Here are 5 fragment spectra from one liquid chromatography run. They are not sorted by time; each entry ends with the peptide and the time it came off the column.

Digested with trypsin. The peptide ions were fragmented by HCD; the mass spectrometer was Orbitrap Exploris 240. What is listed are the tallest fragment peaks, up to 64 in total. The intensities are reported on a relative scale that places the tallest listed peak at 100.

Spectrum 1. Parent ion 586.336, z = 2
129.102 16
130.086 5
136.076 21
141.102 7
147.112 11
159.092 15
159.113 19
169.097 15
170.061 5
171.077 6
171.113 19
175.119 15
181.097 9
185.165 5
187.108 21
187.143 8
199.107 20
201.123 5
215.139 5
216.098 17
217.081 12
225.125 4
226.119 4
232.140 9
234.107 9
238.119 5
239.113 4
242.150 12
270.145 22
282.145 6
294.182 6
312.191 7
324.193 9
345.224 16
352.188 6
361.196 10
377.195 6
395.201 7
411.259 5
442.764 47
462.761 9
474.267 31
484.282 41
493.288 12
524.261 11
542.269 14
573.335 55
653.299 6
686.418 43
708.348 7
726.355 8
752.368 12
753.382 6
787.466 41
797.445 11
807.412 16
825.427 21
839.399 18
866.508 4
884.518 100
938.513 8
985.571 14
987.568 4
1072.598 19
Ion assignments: [(884.518, "y8"), (573.335, "y5"), (442.764, "y8^2"), (686.418, "y6"), (787.466, "y7"), (484.282, "y9-H2O^2"), (474.267, "y4"), (270.145, "b3-H2O"), (187.108, "b2"), (199.107, "TP internal"), (171.113, "IG internal"), (1072.598, "y10"), (159.113, "a2"), (345.224, "y3"), (175.119, "y1"), (169.097, "b2-H2O"), (985.571, "y9"), (493.288, "y9^2"), (232.140, "y2"), (181.097, "TP-H2O internal"), (187.143, "TL-CO internal"), (312.191, "PTL internal"), (294.182, "PTL-H2O internal"), (215.139, "TL internal"), (411.259, "PTLV internal"), (866.508, "y8-H2O")]
Best hit: VSTPTLVEIGR 99%
RT (min): 24.0

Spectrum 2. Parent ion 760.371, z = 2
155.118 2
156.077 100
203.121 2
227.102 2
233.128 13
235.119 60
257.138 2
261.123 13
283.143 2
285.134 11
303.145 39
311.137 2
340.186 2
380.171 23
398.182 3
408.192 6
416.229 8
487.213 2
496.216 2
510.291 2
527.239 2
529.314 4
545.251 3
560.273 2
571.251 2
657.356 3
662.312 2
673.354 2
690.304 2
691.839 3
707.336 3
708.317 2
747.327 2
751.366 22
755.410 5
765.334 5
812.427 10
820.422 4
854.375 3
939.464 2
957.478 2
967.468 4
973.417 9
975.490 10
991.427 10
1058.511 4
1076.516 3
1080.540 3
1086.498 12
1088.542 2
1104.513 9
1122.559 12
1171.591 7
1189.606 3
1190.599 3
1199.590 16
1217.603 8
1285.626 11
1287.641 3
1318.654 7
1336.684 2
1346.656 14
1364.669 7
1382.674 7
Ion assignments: [(156.077, "y1"), (235.119, "b2"), (303.145, "y2"), (380.171, "b3-H2O"), (751.366, "parent-H2O^2"), (1199.590, "b10-H2O"), (1346.656, "b11-H2O"), (233.128, "PY-CO internal"), (261.123, "PY internal"), (1086.498, "b9-H2O"), (1122.559, "y9"), (285.134, "y2-H2O"), (1285.626, "y10"), (812.427, "y7"), (975.490, "y8"), (991.427, "b8"), (973.417, "b8-H2O"), (1104.513, "b9"), (1217.603, "b10"), (416.229, "y3"), (1364.669, "b11"), (1382.674, "y11"), (408.192, "PYF internal"), (755.410, "y6"), (765.334, "b6"), (529.314, "y4"), (1076.516, "a9"), (398.182, "b3"), (1190.599, "a10 13C"), (691.839, "y11^2"), (545.251, "b4"), (1189.606, "a10"), (690.304, "b5-H2O"), (340.186, "PEL internal"), (527.239, "b4-H2O"), (747.327, "b6-H2O"), (311.137, "YF internal"), (283.143, "YF-CO internal"), (708.317, "b5"), (227.102, "PE internal"), (571.251, "PYFY internal"), (496.216, "b8^2"), (487.213, "b8-H2O^2"), (957.478, "y8-H2O")]
Best hit: HPYFYGPELLFH 99%
RT (min): 29.9

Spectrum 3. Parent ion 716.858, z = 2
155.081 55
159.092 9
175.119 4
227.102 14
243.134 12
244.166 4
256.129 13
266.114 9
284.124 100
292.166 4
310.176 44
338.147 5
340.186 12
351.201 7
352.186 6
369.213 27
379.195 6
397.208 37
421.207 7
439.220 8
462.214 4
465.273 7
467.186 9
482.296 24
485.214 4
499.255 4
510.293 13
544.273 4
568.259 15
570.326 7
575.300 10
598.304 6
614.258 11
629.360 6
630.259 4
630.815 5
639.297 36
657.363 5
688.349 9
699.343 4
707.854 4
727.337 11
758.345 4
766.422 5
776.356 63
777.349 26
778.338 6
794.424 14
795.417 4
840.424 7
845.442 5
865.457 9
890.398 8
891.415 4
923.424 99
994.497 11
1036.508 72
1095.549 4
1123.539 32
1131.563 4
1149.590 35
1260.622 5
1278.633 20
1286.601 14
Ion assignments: [(284.124, "b3"), (923.424, "y7"), (1036.508, "y8"), (776.356, "y6"), (155.081, "b2"), (310.176, "y2"), (397.208, "b4"), (639.297, "y5"), (1149.590, "y9"), (1123.539, "b10"), (369.213, "a4"), (482.296, "a5"), (1278.633, "y10"), (568.259, "y4"), (227.102, "PE internal"), (1286.601, "b11"), (794.424, "b7"), (510.293, "b5"), (256.129, "a3"), (340.186, "PEL internal"), (243.134, "EL internal"), (994.497, "b9"), (575.300, "y9^2"), (467.186, "HAEE internal"), (266.114, "b3-H2O"), (688.349, "y11^2"), (865.457, "b8"), (439.220, "y3"), (421.207, "y3-H2O"), (379.195, "b4-H2O"), (766.422, "a7"), (657.363, "b6"), (630.815, "y10-H2O^2"), (1260.622, "y10-H2O"), (338.147, "HAE internal"), (462.214, "y7^2"), (485.214, "FHAE internal"), (758.345, "y6-H2O"), (707.854, "parent-H2O^2"), (1095.549, "a10"), (292.166, "y2-H2O")]
Best hit: GPELLFHAEEYK 99%
RT (min): 23.0

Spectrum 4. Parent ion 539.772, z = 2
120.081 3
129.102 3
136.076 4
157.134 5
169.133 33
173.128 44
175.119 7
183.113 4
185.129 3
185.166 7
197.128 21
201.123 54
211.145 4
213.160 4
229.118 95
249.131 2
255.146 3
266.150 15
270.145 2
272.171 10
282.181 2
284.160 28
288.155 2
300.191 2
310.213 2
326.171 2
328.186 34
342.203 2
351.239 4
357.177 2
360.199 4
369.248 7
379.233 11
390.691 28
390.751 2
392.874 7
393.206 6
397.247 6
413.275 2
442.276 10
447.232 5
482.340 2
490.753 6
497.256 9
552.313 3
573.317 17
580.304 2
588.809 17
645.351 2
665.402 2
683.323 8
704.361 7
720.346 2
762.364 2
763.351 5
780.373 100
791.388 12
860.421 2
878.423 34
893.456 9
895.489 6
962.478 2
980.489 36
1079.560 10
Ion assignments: [(201.123, "b2"), (173.128, "a2"), (878.423, "y8"), (573.317, "y5"), (791.388, "y7"), (272.171, "y2"), (442.276, "y4"), (704.361, "y6"), (175.119, "y1"), (183.113, "b2-H2O"), (255.146, "y2-NH3"), (357.177, "b4-H2O"), (270.145, "b3-H2O"), (288.155, "b3")]
Best hit: SLSSMMAVPR 99%
RT (min): 23.6

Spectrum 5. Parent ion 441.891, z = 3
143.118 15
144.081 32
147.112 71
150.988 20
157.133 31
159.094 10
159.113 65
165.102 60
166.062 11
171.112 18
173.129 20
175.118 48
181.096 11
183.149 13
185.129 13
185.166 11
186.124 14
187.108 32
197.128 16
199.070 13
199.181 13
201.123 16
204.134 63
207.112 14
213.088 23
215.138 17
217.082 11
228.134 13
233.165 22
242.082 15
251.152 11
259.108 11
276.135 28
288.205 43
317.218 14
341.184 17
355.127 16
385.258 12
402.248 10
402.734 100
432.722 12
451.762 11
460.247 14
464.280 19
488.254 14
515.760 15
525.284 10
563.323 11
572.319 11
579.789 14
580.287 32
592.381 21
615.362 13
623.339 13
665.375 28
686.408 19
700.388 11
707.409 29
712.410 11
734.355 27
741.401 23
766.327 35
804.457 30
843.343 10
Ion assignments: [(402.734, "y7^2"), (147.112, "y1"), (159.113, "y3^2"), (204.134, "y2"), (187.108, "y2-NH3"), (580.287, "y10-NH3^2"), (804.457, "y7"), (707.409, "y6"), (276.135, "b2"), (592.381, "y5"), (341.184, "PDK internal"), (515.760, "y9-H2O^2"), (460.247, "y8^2"), (579.789, "y10-H2O^2"), (186.124, "y2-H2O"), (317.218, "y3"), (259.108, "b2-NH3"), (843.343, "b7-NH3")]
Best hit: FQEDPDKFLGK 99%
RT (min): 20.7